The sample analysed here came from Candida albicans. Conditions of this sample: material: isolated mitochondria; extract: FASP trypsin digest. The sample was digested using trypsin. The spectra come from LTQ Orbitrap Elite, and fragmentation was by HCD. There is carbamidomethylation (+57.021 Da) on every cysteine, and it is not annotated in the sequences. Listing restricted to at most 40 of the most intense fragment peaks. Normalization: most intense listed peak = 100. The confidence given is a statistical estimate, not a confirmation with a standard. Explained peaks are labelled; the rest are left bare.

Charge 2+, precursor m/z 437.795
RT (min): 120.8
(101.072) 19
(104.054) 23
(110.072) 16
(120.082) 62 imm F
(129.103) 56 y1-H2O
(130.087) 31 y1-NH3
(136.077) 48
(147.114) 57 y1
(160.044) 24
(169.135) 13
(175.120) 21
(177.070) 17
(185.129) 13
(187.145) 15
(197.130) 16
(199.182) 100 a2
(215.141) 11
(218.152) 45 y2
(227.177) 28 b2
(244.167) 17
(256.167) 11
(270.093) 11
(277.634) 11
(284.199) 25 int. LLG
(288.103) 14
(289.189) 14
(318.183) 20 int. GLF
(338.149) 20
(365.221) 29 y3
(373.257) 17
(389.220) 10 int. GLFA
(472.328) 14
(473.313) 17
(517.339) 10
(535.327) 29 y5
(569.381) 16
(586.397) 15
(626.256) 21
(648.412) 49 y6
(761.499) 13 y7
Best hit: LLLGLFAK (firm, 99%)
Modified residues: none; Calculated monoisotopic mass: 873.5688 Da; Source protein: Oxidoreductase (CAALFM_C106770WA, A0A1D8PDW2); Taxon: Candida albicans; Precursor neutral mass: 873.575 Da; Order taken from the database: G4-L5